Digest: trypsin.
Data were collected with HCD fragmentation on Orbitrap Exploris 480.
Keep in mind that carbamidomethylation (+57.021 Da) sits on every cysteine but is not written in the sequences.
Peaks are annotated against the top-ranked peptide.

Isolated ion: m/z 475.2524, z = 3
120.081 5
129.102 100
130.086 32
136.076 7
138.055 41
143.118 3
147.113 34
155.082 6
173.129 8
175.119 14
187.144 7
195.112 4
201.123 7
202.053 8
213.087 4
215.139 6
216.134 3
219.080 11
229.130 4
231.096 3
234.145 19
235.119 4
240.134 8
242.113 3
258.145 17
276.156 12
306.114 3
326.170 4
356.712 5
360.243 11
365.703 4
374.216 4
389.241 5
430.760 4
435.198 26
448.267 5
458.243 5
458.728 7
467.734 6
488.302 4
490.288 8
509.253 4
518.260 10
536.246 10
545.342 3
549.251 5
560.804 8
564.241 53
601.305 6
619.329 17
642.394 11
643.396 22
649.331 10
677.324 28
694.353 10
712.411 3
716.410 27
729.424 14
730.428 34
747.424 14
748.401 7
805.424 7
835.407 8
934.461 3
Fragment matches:
147.11,y1
276.16,y2
389.24,y3
490.29,y4
619.33,y5
747.42,y6
374.22,y6++
430.76,y7++
435.20,b3
564.24,b4
677.32,b5
805.42,b6
934.46,b7
467.73,b7++
518.26,b8++
129.10,y1-H2O
130.09,y1-NH3
258.15,y2-H2O
365.70,y6-NH3++
458.73,b7-H2O++
509.25,b8-H2O++
536.25,a4
649.33,a5
187.14,int TI-CO
213.09,int ET-H2O
215.14,int TI
231.10,int ET
136.08,Imm-Y
Sequence: RYN(+0.98)EIKETIEK, probability 0.98
Chemical formula: C62H102N16O22
Monoisotopic mass: 1422.7355 Da
Error: -0.1 ppm
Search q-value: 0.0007
Neutral mass: 1422.735 Da